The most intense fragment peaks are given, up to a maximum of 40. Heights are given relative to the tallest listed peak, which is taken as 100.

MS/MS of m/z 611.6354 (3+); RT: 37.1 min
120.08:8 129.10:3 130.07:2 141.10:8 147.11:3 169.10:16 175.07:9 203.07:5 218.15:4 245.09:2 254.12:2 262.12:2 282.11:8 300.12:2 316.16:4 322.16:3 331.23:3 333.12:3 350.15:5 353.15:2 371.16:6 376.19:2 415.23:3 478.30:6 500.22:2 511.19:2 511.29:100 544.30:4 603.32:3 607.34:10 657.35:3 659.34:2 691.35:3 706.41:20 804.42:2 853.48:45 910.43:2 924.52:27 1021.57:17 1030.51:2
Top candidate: ENFEGIIEEIDPDKGK, probability 80%
Observed mass: 1831.884 Da
Explained peaks: 120.08: imm. F, 129.10: y1-H2O, 147.11: y1, 657.35: y12^2, 659.34: y6, 1030.51: y9

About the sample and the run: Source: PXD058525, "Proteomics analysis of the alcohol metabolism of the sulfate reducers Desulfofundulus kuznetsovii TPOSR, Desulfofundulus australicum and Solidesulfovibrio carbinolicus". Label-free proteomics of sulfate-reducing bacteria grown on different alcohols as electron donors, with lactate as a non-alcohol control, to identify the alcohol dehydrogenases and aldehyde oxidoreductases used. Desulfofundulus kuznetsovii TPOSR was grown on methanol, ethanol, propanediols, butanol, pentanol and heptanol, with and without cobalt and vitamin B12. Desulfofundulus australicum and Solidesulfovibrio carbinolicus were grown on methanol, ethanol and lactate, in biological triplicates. Experimental condition: organism: Desulfofundulus kuznetsovii; strain: TPOSR; material: cells; genotype: wild type; treatment: electron donor: butanol; dose: 5 mM; medium: sulfate basal medium with cobalt and vitamin B12; time: mid-exponential phase; setting: 55 °C. Enzyme: trypsin. The instrument in this experiment was Orbitrap Exploris 480; ions were fragmented by HCD.